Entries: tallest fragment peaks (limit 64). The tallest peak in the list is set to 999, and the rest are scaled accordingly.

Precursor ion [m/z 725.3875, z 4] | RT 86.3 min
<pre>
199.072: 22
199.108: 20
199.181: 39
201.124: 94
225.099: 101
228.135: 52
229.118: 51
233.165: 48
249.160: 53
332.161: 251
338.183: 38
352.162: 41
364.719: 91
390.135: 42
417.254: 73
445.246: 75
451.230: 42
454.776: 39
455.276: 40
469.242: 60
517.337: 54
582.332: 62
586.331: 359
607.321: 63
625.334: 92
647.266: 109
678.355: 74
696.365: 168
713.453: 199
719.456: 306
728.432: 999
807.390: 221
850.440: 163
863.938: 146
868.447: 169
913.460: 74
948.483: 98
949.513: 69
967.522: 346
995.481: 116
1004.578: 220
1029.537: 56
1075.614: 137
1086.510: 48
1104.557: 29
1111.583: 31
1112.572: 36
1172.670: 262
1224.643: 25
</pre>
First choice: HSLSSLATAVKEMEEIPAYLPNGTVLK - almost certain, 99%
Elemental formula: C129H212N32O41S
Monoisotopic mass: 2897.5208 Da
Share of listed intensity explained: 66%
Organism: Mus musculus
Neutral mass: 2897.521 Da
What each peak is: y5 = 517.337, y7 +PN = 728.432, y7 2+ = 364.719, y9 +YL = 1004.578, y10 +A = 1075.614, y11 +P = 1172.670, b2 +HS = 225.099, b3 +L = 338.183, b6 +SSL = 625.334, b7 +A = 696.365, b9 +TA = 868.447, b10 +V = 967.522, b12 +KE = 1224.643, b13 2+ +M = 678.355, b15 2+ +EE = 807.390, b16 2+ +I = 863.938, b6-H2O = 607.321, b9-H2O = 850.440, b10-H2O = 949.513, int. SL = 201.124, int. PAY = 332.161, int. EME = 390.135, int. IPAY = 445.246, int. PNGTV = 469.242

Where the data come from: Origin (species): Mus musculus. Digested with trypsin. The fragmentation method was HCD, and the measurements were made on Q Exactive HF-X.